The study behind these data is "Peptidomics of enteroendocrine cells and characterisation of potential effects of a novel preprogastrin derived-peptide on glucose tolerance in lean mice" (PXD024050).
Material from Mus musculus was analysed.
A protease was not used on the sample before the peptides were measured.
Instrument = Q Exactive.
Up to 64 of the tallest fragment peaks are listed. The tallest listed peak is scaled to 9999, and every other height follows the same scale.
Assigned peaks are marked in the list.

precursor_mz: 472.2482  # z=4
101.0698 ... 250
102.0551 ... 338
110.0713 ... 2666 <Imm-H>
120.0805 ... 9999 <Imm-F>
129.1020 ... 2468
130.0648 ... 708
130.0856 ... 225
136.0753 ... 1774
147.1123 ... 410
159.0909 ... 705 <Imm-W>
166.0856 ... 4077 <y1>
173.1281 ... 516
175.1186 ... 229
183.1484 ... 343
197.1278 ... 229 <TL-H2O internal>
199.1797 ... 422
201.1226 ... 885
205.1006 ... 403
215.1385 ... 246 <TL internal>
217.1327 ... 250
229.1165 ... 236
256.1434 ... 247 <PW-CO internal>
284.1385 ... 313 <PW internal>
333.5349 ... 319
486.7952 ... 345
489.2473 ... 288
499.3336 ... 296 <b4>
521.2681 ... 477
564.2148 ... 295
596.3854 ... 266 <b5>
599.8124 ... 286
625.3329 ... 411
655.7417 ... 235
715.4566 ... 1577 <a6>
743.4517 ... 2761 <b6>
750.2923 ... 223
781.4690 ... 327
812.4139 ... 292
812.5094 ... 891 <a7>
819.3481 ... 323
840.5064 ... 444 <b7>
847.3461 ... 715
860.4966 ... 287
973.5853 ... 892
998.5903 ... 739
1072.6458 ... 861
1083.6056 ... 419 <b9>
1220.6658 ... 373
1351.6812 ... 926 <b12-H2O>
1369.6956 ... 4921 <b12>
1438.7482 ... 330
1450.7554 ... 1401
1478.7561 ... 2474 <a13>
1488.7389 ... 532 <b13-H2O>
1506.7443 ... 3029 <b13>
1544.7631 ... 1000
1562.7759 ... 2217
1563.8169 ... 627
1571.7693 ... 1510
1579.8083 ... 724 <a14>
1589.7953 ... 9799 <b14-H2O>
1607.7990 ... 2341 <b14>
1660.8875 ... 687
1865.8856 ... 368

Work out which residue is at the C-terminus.
It is phenylalanine (F).

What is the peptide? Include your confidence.
IRTKPFPWGDGNHTLF
Confidence: 98%

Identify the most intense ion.
At m/z 120.0805: Imm-F, corresponding to the immonium ion of phenylalanine.

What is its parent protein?
Cytochrome c oxidase subunit 6A1, mitochondrial (Cox6a1, P43024), residues 81 to 96.